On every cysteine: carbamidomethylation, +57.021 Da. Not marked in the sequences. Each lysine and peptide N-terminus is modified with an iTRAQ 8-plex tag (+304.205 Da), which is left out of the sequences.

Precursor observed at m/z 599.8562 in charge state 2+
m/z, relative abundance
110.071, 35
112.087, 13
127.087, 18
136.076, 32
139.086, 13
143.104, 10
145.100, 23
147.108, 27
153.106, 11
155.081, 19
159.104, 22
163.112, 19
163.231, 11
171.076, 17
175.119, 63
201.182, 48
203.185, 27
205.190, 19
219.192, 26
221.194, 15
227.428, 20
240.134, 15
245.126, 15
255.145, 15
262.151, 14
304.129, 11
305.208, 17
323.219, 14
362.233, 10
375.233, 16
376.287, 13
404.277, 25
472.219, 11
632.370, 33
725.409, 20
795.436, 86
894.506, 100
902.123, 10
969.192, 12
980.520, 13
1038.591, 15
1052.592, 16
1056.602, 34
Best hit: VYGTVLSR
Confidence in the match: 0.98
PTMs: only the fixed ones; Theoretical neutral mass: 1197.7024 Da; Precursor error: -3.8 ppm; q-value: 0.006; Order not fixed by the main ion series: G3-T4
Annotated peaks:
- immonium R-NH3, 112.087
- immonium Y, 136.076
- y1, 175.119
- y2-NH3, 245.126
- y2, 262.151
- y3, 375.233
- a1, 376.287
- b1, 404.277
- y6, 632.370
- b4, 725.409
- y7, 795.436

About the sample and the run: Taxonomy: Capra hircus. Digestion was done with trypsin. Measurements were performed with Q Exactive HF as the instrument.